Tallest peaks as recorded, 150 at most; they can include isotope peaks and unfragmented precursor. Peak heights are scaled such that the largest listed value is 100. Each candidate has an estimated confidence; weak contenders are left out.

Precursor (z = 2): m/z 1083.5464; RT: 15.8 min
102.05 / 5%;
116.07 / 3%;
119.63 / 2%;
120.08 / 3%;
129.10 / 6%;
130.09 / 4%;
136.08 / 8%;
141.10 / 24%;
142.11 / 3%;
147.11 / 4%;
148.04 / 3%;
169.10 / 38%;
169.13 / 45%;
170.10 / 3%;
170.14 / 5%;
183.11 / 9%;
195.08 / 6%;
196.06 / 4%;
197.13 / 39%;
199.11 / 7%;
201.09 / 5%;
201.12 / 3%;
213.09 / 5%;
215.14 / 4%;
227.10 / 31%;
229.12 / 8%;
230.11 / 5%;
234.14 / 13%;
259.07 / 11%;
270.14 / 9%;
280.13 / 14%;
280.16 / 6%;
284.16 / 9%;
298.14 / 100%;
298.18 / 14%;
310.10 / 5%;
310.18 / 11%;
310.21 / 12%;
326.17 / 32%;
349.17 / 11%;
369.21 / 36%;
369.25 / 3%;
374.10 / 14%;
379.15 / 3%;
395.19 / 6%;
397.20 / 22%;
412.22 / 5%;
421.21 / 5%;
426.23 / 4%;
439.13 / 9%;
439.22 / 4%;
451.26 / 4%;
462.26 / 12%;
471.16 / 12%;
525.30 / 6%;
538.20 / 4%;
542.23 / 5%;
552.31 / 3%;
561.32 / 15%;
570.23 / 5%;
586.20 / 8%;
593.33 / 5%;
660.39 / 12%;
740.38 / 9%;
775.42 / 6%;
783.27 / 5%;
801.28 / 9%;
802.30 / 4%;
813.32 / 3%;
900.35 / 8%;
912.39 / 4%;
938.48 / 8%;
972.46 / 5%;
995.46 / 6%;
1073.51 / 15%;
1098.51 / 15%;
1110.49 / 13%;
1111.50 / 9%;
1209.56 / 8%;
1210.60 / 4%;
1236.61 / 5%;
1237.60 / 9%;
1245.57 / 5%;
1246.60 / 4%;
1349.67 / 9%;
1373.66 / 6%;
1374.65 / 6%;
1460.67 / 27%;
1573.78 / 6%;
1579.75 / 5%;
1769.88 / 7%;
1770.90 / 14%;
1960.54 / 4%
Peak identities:
y1 +K: 147.11
y2 +S: 234.14
y3 +D: 349.17
y4 +L: 462.26
y5 +V: 561.32
y6 +V: 660.39
y7 +D: 775.42
y8 +Y: 938.48
y9 +C[Carbamidomethyl]: 1098.51
y10 +F: 1245.57
y12 +GA: 1373.66
y13 +S: 1460.67
y14 +I: 1573.78
y16 +PV: 1769.88
b2 +AP: 169.10
b3 +E: 298.14
b4 +V: 397.20
b6 +PV: 593.33
y1-H2O: 129.10
y1-NH3: 130.09
b3-H2O: 280.13
b12-H2O: 1210.60
a2: 141.10
a3: 270.14
a4: 369.21
internal PVI: 310.21
internal PEV: 326.17
internal C[Carbamidomethyl]YD: 439.13
internal PVISGA: 525.30
internal C[Carbamidomethyl]YDV: 538.20
internal FC[Carbamidomethyl]YD: 586.20
Imm-E: 102.05
Imm-F: 120.08
Imm-Y: 136.08
a2 M+1: 142.11
b2 M+1: 170.10
y16 M+1: 1770.90
Best hit: APEVPVISGAFC[Carbamidomethyl]YDVVLDSK
Confidence in the match: 99%
Could also be: none close
Molecular formula: C98H152N22O31S
Calculated monoisotopic mass: 2165.0715 Da
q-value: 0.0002
Residues whose order the peaks leave open: A1-P2, P5-V6, G9-A10

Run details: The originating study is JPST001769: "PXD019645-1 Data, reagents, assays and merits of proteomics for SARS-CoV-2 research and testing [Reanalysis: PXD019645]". The data also served to build spectral libraries for DIA and PRM assays of SARS-CoV-2 proteins. The protease used was trypsin. Data were collected on Orbitrap Fusion Lumos.